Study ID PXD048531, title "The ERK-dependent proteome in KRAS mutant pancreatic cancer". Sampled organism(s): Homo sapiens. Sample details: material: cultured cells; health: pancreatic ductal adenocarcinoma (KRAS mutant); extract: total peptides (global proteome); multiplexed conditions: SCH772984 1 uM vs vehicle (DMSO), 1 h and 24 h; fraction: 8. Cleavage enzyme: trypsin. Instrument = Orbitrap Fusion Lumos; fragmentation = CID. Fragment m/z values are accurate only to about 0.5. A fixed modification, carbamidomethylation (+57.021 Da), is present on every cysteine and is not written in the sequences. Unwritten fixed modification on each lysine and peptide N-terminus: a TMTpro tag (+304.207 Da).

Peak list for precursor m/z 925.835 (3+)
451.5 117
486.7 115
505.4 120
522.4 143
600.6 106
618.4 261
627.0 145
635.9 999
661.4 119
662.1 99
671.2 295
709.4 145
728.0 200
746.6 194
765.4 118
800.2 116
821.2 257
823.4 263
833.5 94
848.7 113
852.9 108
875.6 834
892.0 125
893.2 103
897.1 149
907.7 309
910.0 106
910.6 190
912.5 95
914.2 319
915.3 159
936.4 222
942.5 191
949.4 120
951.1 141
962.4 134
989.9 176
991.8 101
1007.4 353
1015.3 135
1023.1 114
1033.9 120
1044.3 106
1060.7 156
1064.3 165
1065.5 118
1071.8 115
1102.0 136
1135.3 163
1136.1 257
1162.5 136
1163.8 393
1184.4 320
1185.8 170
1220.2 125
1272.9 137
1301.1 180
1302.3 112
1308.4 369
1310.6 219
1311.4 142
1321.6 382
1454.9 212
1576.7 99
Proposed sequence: TVLQEPVQAAIWQALNHYAYR [confident, 99%]
Monoisotopic mass: 2774.4829 Da; Bond coverage: 16 of 20; Source protein: Cell division cycle protein 27 homolog (CDC27, P30260); Organism: Homo sapiens
Peak labels: y5 (709.4), y6 (823.4), y7 (936.4), y8 (1007.4), y10 (1321.6), y10 2+ (661.4), y13 (1576.7), y14 2+ (852.9), y16 2+ (951.1), y19 2+ (1136.1), y20 2+ (1185.8), b2 (505.4), b3 (618.4), b4 (746.6), b5 (875.6), b7 (1071.8), b9 2+ (635.9), b11 (1454.9), b11 2+ (728.0), b12 2+ (821.2), b18 2+ (1184.4), b20 2+ (1301.1)